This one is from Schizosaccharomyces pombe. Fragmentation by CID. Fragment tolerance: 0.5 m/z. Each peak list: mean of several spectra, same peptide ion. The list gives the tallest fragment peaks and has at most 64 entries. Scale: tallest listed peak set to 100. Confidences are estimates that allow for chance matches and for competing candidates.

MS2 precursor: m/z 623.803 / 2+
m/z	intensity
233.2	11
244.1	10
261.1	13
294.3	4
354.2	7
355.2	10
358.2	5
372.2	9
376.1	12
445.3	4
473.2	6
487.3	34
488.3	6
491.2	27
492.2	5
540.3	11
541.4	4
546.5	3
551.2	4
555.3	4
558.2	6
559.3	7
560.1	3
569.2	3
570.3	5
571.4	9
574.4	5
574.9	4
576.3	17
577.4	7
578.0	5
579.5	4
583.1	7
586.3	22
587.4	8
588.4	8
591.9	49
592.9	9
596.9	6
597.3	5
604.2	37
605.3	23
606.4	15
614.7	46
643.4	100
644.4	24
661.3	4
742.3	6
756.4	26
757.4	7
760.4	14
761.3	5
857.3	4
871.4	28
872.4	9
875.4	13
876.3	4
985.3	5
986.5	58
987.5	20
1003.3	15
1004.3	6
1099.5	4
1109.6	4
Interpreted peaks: 244.1 y(2), 372.2 y(3), 487.3 y(4), 586.3 y(5), 643.4 y(6), 756.4 y(7), 871.4 y(8), 986.5 y(9), 1099.5 y(10), 261.1 b(2), 376.1 b(3), 491.2 b(4), 604.2 b(5), 661.3 b(6), 760.4 b(7), 875.4 b(8), 1003.3 b(9), 354.2 y(3)-H2O, 355.2 y(3)-NH3, 569.2 y(5)-NH3, 358.2 b(3)-H2O, 473.2 b(4)-H2O, 742.3 b(7)-H2O, 857.3 b(8)-H2O, 233.2 a(2), 614.7 prec-H2O++, 488.3 y(4) isotope, 492.2 b(4) isotope, 587.4 y(5) isotope, 644.4 y(6) isotope, 757.4 y(7) isotope, 761.3 b(7) isotope, 872.4 y(8) isotope, 876.3 b(8) isotope, 987.5 y(9) isotope, 1004.3 b(9) isotope
Call: M[Oxidation]LDDIGVDQPK, confident, 99%
Elemental formula: C52H87N13O20S
Monoisotopic mass: 1245.5911 Da
Intensity explained: 72%
Backbone bonds with an ion: 9 of 10
Order taken from the database: P10-K11